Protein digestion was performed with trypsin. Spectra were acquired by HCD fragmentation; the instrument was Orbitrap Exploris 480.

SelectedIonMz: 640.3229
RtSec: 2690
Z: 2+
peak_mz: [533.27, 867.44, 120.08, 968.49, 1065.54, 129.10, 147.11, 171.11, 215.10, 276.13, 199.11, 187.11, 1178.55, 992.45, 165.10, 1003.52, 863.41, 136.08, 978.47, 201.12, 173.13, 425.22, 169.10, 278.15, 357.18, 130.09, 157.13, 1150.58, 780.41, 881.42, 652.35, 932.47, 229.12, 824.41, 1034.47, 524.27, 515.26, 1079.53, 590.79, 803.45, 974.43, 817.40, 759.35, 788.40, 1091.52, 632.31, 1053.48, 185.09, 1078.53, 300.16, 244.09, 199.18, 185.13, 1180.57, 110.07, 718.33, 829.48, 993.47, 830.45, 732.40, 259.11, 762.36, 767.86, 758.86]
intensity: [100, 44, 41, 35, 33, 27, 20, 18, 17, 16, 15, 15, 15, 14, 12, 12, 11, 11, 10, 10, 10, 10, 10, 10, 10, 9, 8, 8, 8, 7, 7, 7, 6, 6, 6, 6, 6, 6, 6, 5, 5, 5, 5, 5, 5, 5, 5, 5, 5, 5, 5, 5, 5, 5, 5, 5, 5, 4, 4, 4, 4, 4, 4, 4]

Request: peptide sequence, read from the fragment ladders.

Taking the precursor at m/z 640.3229 with its charge of 2+, we get a neutral mass of 1278.631 Da.

y ions read from the C-terminal end; the starting point is water plus a proton (19.018):
y1 147.11: +128.09 = K
y2 278.15: +131.04 = M
y3 425.22: +147.07 = F
y5 652.35: +227.13 = a gap (could be A + R, or L/I + N, or Q + V, in either order)
y6 780.41: +128.06 = Q
y7 867.44: +87.03 = S
y8 968.49: +101.05 = T
y9 1065.54: +97.05 = P
y10 1180.57: +115.03 = D
Remainder from the last y ion to MH+: 99.07 = V

Reading, N- to C-terminus: VDPTSQ{227.13}FMK (unresolved stretches are given as masses).

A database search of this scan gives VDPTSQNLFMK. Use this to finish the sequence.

NL accounts for the 227.13 gap (calc. 227.127).
The whole peptide comes to 1278.628 Da, against 1278.631 measured.

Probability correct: 99%
Marked peaks: 120.08 -> F immonium, 129.10 -> y(1)-H2O, 130.09 -> y(1)-NH3, 147.11 -> y(1), 171.11 -> internal-PT-CO, 187.11 -> a(2), 199.11 -> internal-PT, 215.10 -> b(2), 278.15 -> y(2), 425.22 -> y(3), 524.27 -> y(9)-H2O 2+, 533.27 -> y(9) 2+, 590.79 -> y(10) 2+, 652.35 -> y(5), 780.41 -> y(6), 867.44 -> y(7), 968.49 -> y(8), 1065.54 -> y(9), 1180.57 -> y(10)